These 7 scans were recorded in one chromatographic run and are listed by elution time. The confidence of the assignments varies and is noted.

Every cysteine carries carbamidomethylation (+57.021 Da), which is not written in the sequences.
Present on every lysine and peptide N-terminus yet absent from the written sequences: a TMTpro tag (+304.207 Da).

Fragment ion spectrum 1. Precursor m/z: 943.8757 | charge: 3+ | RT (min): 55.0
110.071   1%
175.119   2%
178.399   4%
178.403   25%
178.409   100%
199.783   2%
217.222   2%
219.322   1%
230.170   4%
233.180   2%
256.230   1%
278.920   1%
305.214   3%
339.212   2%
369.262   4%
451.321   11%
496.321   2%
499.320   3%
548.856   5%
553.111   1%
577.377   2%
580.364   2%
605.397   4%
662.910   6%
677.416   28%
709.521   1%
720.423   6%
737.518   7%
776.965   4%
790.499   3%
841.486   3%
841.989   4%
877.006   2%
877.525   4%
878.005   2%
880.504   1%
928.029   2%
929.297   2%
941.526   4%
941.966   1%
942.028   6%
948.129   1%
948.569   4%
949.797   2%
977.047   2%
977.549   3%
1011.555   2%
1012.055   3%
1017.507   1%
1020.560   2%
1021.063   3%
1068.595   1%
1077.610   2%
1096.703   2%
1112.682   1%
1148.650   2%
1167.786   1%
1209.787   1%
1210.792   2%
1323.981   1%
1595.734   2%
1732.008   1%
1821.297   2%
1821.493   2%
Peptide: KPYVLN[+0.9840]DLEAEASLPEK (confident)
Elemental formula: C110[13C]21H212N22[15N]6O39
Observed mass: 2828.605 Da
Annotated peaks:
110.071   1% n/a
175.119   2% n/a
178.399   4% n/a
178.403   25% n/a
178.409   100% n/a
199.783   2% n/a
217.222   2% n/a
219.322   1% n/a
230.170   4% n/a
233.180   2% n/a
256.230   1% n/a
278.920   1% n/a
305.214   3% intact tag
339.212   2% y3^2
369.262   4% b1^2
451.321   11% y1
496.321   2% n/a
499.320   3% b3^2
548.856   5% b4^2
553.111   1% n/a
577.377   2% n/a
580.364   2% y2
605.397   4% b5^2
662.910   6% b6^2
677.416   28% y3
709.521   1% a1
720.423   6% b7^2
737.518   7% b1
776.965   4% b8^2
790.499   3% y4
841.486   3% b9^2
841.989   4% b9^2 isotope
877.006   2% b10^2
877.525   4% y5
878.005   2% n/a
880.504   1% n/a
928.029   2% n/a
929.297   2% n/a
941.526   4% b11^2
941.966   1% n/a
942.028   6% b11^2 isotope
948.129   1% n/a
948.569   4% y6
949.797   2% n/a
977.047   2% b12^2
977.549   3% b12^2 isotope
1011.555   2% b13-18^2
1012.055   3% b13-17^2
1017.507   1% n/a
1020.560   2% b13^2
1021.063   3% b13^2 isotope
1068.595   1% b14-17^2
1077.610   2% y7
1096.703   2% b4
1112.682   1% n/a
1148.650   2% y8
1167.786   1% n/a
1209.787   1% b5
1210.792   2% b5 isotope
1323.981   1% n/a
1595.734   2% n/a
1732.008   1% n/a
1821.297   2% n/a
1821.493   2% n/a

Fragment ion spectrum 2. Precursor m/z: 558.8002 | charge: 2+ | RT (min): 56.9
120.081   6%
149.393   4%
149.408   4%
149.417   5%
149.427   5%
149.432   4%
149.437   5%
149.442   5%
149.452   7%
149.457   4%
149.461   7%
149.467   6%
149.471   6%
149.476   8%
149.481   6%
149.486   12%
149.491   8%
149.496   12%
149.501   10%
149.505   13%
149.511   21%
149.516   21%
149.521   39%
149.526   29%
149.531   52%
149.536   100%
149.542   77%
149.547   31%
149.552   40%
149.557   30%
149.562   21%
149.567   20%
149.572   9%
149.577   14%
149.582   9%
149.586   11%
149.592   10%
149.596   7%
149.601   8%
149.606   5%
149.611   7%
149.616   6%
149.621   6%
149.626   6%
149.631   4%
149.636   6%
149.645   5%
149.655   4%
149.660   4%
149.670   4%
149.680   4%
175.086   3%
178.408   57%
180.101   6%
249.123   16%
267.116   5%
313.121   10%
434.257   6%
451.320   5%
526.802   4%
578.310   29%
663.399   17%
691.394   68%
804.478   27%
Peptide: ESGLLM[+15.9949]F (doubtful)
Observed mass: 1115.586 Da
Annotated peaks:
120.081   6% imm F
149.393   4% n/a
149.408   4% n/a
149.417   5% n/a
149.427   5% n/a
149.432   4% n/a
149.437   5% n/a
149.442   5% n/a
149.452   7% n/a
149.457   4% n/a
149.461   7% n/a
149.467   6% n/a
149.471   6% n/a
149.476   8% n/a
149.481   6% n/a
149.486   12% n/a
149.491   8% n/a
149.496   12% n/a
149.501   10% n/a
149.505   13% n/a
149.511   21% n/a
149.516   21% n/a
149.521   39% n/a
149.526   29% n/a
149.531   52% n/a
149.536   100% n/a
149.542   77% n/a
149.547   31% n/a
149.552   40% n/a
149.557   30% n/a
149.562   21% n/a
149.567   20% n/a
149.572   9% n/a
149.577   14% n/a
149.582   9% n/a
149.586   11% n/a
149.592   10% n/a
149.596   7% n/a
149.601   8% n/a
149.606   5% n/a
149.611   7% n/a
149.616   6% n/a
149.621   6% n/a
149.626   6% n/a
149.631   4% n/a
149.636   6% n/a
149.645   5% n/a
149.655   4% n/a
149.660   4% n/a
149.670   4% n/a
149.680   4% n/a
175.086   3% n/a
178.408   57% n/a
180.101   6% n/a
249.123   16% y2-64
267.116   5% n/a
313.121   10% y2
434.257   6% b1
451.320   5% n/a
526.802   4% precursor-64^2
578.310   29% b3
663.399   17% a4
691.394   68% b4
804.478   27% b5

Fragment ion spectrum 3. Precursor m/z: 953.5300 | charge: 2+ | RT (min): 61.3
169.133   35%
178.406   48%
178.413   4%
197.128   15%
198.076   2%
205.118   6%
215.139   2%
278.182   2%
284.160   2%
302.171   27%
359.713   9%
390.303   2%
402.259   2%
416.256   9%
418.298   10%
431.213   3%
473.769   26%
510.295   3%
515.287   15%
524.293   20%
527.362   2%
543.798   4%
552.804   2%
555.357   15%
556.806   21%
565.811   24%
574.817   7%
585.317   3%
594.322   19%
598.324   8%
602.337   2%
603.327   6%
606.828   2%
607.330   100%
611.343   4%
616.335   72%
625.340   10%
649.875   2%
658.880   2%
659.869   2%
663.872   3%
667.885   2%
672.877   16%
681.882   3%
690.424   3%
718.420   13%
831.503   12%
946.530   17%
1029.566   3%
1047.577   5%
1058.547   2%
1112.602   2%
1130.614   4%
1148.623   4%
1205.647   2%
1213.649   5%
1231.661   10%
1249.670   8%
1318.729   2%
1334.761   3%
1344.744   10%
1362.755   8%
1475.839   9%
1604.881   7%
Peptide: IHYLDTTTLIEPVS (confident)
Elemental formula: C81[13C]7H141N17[15N]2O27
Observed mass: 1905.045 Da
Annotated peaks:
169.133   35% internal PV-28
178.406   48% n/a
178.413   4% n/a
197.128   15% internal PV
198.076   2% n/a
205.118   6% y2
215.139   2% internal TL
278.182   2% n/a
284.160   2% y3-18
302.171   27% y3
359.713   9% n/a
390.303   2% a1
402.259   2% n/a
416.256   9% n/a
418.298   10% b1
431.213   3% y4
473.769   26% n/a
510.295   3% n/a
515.287   15% n/a
524.293   20% n/a
527.362   2% a2
543.798   4% n/a
552.804   2% n/a
555.357   15% b2
556.806   21% n/a
565.811   24% b7-18^2
574.817   7% b7^2
585.317   3% n/a
594.322   19% n/a
598.324   8% n/a
602.337   2% n/a
603.327   6% n/a
606.828   2% n/a
607.330   100% n/a
611.343   4% n/a
616.335   72% b8-18^2
625.340   10% b8^2
649.875   2% n/a
658.880   2% n/a
659.869   2% n/a
663.872   3% n/a
667.885   2% n/a
672.877   16% b9-18^2
681.882   3% b9^2
690.424   3% a3
718.420   13% b3
831.503   12% b4
946.530   17% b5
1029.566   3% b6-18
1047.577   5% b6
1058.547   2% n/a
1112.602   2% n/a
1130.614   4% b7-18
1148.623   4% b7
1205.647   2% n/a
1213.649   5% n/a
1231.661   10% b8-18
1249.670   8% b8
1318.729   2% n/a
1334.761   3% a9
1344.744   10% b9-18
1362.755   8% b9
1475.839   9% b10
1604.881   7% b11

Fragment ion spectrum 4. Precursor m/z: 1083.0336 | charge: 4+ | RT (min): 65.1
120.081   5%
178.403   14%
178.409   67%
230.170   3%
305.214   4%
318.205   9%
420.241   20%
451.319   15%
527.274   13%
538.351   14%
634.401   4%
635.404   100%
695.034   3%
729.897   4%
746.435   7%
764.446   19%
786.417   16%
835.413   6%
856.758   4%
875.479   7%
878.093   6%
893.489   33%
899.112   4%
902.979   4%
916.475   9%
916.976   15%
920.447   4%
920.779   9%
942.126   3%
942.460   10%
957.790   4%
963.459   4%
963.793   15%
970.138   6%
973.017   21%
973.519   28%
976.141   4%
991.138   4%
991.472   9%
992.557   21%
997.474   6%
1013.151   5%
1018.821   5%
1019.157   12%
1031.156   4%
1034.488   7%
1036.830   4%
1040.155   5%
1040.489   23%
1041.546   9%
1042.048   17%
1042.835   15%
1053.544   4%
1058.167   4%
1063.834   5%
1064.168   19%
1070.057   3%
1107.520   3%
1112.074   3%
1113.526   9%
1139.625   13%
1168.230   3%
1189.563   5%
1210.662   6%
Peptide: N[+0.9840]GSFWRPPPLNPYLHGM[+15.9949]SEEQETEAFVEEPSK with an M+1 precursor (fairly confident)
Elemental formula: C182[13C]14H289N43[15N]4O61S
Observed mass: 4328.105 Da (M+1 peak)
Annotated peaks:
120.081   5% imm F
178.403   14% n/a
178.409   67% n/a
230.170   3% n/a
305.214   4% intact tag
318.205   9% y3^2
420.241   20% b1
451.319   15% y1
527.274   13% b6^2
538.351   14% y2
634.401   4% n/a
635.404   100% y3
695.034   3% n/a
729.897   4% n/a
746.435   7% y4-18
764.446   19% y4
786.417   16% b11^2
835.413   6% n/a
856.758   4% n/a
875.479   7% y5-18
878.093   6% n/a
893.489   33% y5
899.112   4% n/a
902.979   4% n/a
916.475   9% b13^2
916.976   15% b13^2 isotope
920.447   4% b21^3
920.779   9% b21^3 isotope
942.126   3% n/a
942.460   10% n/a
957.790   4% n/a
963.459   4% b22^3
963.793   15% b22^3 isotope
970.138   6% n/a
973.017   21% b14^2
973.519   28% b14^2 isotope
976.141   4% n/a
991.138   4% n/a
991.472   9% n/a
992.557   21% y6
997.474   6% n/a
1013.151   5% n/a
1018.821   5% n/a
1019.157   12% n/a
1031.156   4% n/a
1034.488   7% n/a
1036.830   4% n/a
1040.155   5% b24^3
1040.489   23% b24^3 isotope
1041.546   9% b15^2
1042.048   17% b15^2 isotope
1042.835   15% n/a
1053.544   4% b6
1058.167   4% n/a
1063.834   5% b25^3
1064.168   19% b25^3 isotope
1070.057   3% b16^2
1107.520   3% n/a
1112.074   3% n/a
1113.526   9% n/a
1139.625   13% y7
1168.230   3% n/a
1189.563   5% n/a
1210.662   6% y8

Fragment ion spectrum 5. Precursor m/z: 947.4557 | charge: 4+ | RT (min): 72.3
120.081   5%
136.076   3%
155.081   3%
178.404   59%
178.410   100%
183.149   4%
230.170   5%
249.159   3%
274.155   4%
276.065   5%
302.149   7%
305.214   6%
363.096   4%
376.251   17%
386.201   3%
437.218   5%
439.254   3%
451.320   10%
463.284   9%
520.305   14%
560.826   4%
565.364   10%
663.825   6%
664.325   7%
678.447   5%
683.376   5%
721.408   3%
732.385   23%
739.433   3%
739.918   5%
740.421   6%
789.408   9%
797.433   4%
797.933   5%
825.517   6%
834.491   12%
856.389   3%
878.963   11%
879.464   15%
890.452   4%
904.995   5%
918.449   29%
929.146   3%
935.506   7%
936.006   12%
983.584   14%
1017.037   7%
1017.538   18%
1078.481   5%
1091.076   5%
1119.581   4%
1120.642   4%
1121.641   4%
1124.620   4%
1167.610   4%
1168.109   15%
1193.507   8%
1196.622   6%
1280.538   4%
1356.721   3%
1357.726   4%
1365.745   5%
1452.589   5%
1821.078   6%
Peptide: ASGPDGECDSN[+0.9840]GPGFYLYDLGSTHGTFLNK with an M+1 precursor (fairly confident)
Elemental formula: C154[13C]14H247N37[15N]4O56S
Observed mass: 3785.794 Da (M+1 peak)
Annotated peaks:
120.081   5% imm F
136.076   3% imm Y
155.081   3% n/a
178.404   59% n/a
178.410   100% n/a
183.149   4% n/a
230.170   5% n/a
249.159   3% n/a
274.155   4% n/a
276.065   5% n/a
302.149   7% internal PGF
305.214   6% intact tag
363.096   4% internal CDS
376.251   17% b1
386.201   3% n/a
437.218   5% n/a
439.254   3% n/a
451.320   10% y1
463.284   9% b2
520.305   14% b3
560.826   4% y7^2
565.364   10% y2
663.825   6% n/a
664.325   7% n/a
678.447   5% y3
683.376   5% y10^2
721.408   3% n/a
732.385   23% b5
739.433   3% n/a
739.918   5% y11^2
740.421   6% y11^2 isotope
789.408   9% b6
797.433   4% y12^2
797.933   5% y12^2 isotope
825.517   6% y4
834.491   12% n/a
856.389   3% n/a
878.963   11% y13^2
879.464   15% y13^2 isotope
890.452   4% a7
904.995   5% n/a
918.449   29% b7
929.146   3% n/a
935.506   7% y14^2
936.006   12% y14^2 isotope
983.584   14% y6
1017.037   7% y15^2
1017.538   18% y15^2 isotope
1078.481   5% b8
1091.076   5% n/a
1119.581   4% n/a
1120.642   4% y7
1121.641   4% y7 isotope
1124.620   4% n/a
1167.610   4% y18^2
1168.109   15% y18^2 isotope
1193.507   8% b9
1196.622   6% n/a
1280.538   4% b10
1356.721   3% n/a
1357.726   4% n/a
1365.745   5% y10
1452.589   5% b12
1821.078   6% n/a

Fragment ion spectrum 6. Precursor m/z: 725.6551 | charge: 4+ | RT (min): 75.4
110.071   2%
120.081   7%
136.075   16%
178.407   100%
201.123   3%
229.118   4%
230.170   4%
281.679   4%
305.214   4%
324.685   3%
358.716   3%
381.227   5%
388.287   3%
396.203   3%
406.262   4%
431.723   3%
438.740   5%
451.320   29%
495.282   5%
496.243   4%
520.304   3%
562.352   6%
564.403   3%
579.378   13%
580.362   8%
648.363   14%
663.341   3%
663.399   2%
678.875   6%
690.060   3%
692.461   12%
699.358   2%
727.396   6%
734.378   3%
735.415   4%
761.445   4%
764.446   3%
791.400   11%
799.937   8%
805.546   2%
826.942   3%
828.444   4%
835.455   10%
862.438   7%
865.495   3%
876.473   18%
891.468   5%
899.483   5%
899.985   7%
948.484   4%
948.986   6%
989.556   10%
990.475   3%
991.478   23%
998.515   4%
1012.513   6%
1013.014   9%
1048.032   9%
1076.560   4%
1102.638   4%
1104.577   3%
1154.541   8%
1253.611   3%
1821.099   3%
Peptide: TNQIDLLQAEISENQAIIQK and a sodium ion in place of a proton (+21.982 Da), position not fixed by the fragments (fairly confident)
Observed mass: 2898.591 Da
Annotated peaks:
110.071   2% n/a
120.081   7% n/a
136.075   16% n/a
178.407   100% n/a
201.123   3% n/a
229.118   4% n/a
230.170   4% n/a
281.679   4% y2-17^2
305.214   4% intact tag
324.685   3% n/a
358.716   3% n/a
381.227   5% n/a
388.287   3% n/a
396.203   3% n/a
406.262   4% b1
431.723   3% n/a
438.740   5% n/a
451.320   29% y1
495.282   5% n/a
496.243   4% n/a
520.304   3% b2
562.352   6% y2-17
564.403   3% n/a
579.378   13% y2
580.362   8% n/a
648.363   14% b3
663.341   3% n/a
663.399   2% n/a
678.875   6% y9^2
690.060   3% n/a
692.461   12% y3
699.358   2% n/a
727.396   6% n/a
734.378   3% n/a
735.415   4% y10^2
761.445   4% b4
764.446   3% n/a
791.400   11% n/a
799.937   8% y11^2
805.546   2% y4
826.942   3% y12-17^2
828.444   4% n/a
835.455   10% y12^2
862.438   7% n/a
865.495   3% n/a
876.473   18% b5
891.468   5% n/a
899.483   5% y13^2
899.985   7% y13^2 isotope
948.484   4% n/a
948.986   6% n/a
989.556   10% b6
990.475   3% n/a
991.478   23% n/a
998.515   4% n/a
1012.513   6% n/a
1013.014   9% n/a
1048.032   9% n/a
1076.560   4% n/a
1102.638   4% b7
1104.577   3% n/a
1154.541   8% n/a
1253.611   3% n/a
1821.099   3% n/a

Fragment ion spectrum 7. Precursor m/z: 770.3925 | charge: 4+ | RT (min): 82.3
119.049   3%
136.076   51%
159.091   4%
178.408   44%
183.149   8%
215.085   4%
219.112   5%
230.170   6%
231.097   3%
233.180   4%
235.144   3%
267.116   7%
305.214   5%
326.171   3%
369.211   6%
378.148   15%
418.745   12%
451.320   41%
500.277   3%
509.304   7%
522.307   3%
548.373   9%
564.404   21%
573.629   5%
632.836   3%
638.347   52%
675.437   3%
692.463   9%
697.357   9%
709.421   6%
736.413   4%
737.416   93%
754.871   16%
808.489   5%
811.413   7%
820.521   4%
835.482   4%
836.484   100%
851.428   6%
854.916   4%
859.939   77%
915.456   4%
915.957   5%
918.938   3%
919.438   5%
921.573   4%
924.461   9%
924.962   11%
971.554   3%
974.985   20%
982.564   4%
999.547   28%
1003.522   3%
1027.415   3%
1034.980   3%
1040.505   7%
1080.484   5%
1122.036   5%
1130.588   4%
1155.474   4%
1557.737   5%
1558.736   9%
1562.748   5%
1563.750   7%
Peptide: GFEVVYMTEPIDEYCVQQLK + a sodium ion in place of a proton (+21.982 Da) (site open) (fairly confident)
Observed mass: 3077.541 Da
Annotated peaks:
119.049   3% n/a
136.076   51% imm Y
159.091   4% n/a
178.408   44% n/a
183.149   8% n/a
215.085   4% n/a
219.112   5% n/a
230.170   6% n/a
231.097   3% internal TE
233.180   4% n/a
235.144   3% n/a
267.116   7% n/a
305.214   5% intact tag
326.171   3% internal PID
369.211   6% n/a
378.148   15% n/a
418.745   12% n/a
451.320   41% y1
500.277   3% n/a
509.304   7% b2
522.307   3% n/a
548.373   9% n/a
564.404   21% y2
573.629   5% n/a
632.836   3% n/a
638.347   52% b3
675.437   3% y3-17
692.463   9% y3
697.357   9% y8^2
709.421   6% a4
736.413   4% n/a
737.416   93% b4
754.871   16% y9^2
808.489   5% a5
811.413   7% y10^2
820.521   4% y4
835.482   4% n/a
836.484   100% b5
851.428   6% y11-17^2
854.916   4% n/a
859.939   77% y11^2
915.456   4% y12-18^2
915.957   5% y12-18^2 isotope
918.938   3% n/a
919.438   5% n/a
921.573   4% n/a
924.461   9% y12^2
924.962   11% y12^2 isotope
971.554   3% a6
974.985   20% y13^2
982.564   4% n/a
999.547   28% b6
1003.522   3% n/a
1027.415   3% n/a
1034.980   3% n/a
1040.505   7% y14^2
1080.484   5% n/a
1122.036   5% y15^2
1130.588   4% b7
1155.474   4% n/a
1557.737   5% n/a
1558.736   9% n/a
1562.748   5% n/a
1563.750   7% n/a

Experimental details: Sample source (organism): Homo sapiens. Proteolysis was carried out with trypsin. MS/MS on Orbitrap Fusion Lumos, fragmentation by HCD.